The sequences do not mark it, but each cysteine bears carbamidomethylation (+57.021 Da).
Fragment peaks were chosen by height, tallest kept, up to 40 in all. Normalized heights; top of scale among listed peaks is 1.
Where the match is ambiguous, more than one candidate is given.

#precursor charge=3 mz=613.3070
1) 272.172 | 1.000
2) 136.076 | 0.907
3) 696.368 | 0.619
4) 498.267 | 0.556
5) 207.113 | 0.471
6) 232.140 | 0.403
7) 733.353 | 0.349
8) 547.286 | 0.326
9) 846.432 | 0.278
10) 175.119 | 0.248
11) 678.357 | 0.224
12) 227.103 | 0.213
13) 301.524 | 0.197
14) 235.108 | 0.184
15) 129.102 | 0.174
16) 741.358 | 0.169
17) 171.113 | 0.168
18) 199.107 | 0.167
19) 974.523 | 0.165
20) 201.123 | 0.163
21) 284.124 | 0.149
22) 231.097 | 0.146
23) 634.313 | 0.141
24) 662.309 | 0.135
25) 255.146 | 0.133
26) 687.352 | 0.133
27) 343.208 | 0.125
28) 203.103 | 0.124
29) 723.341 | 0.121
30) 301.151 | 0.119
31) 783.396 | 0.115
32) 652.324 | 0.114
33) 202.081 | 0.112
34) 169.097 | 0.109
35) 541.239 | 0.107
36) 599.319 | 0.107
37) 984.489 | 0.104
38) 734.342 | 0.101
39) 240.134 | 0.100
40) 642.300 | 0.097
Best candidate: APEGWTVISNSPTPEPR (0.99)
Mods: none
Chemical formula: C81H124N22O27
Error: -0.8 ppm
Share of listed intensity explained: 39%
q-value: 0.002
Neutral mass: 1836.899 Da
Residues whose order the peaks leave open: A1-P2, E3-W5, T6-V7, I8-N10, P14-E15
Peak annotations: {"b(2)": 169.097, "y(1)": 175.119, "y(2)-NH3": 255.146, "y(2)": 272.172, "PEG internal": 284.124, "y(4)": 498.267, "b(5)": 541.239, "y(5)": 599.319, "y(6)-H2O": 678.357, "y(6)": 696.368, "b(7)-H2O": 723.341, "b(7)": 741.358, "y(7)": 783.396}

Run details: Organism of origin: Streptomyces peucetius subsp. caesius. Proteolysis was carried out with trypsin. These are HCD spectra acquired on Q Exactive HF.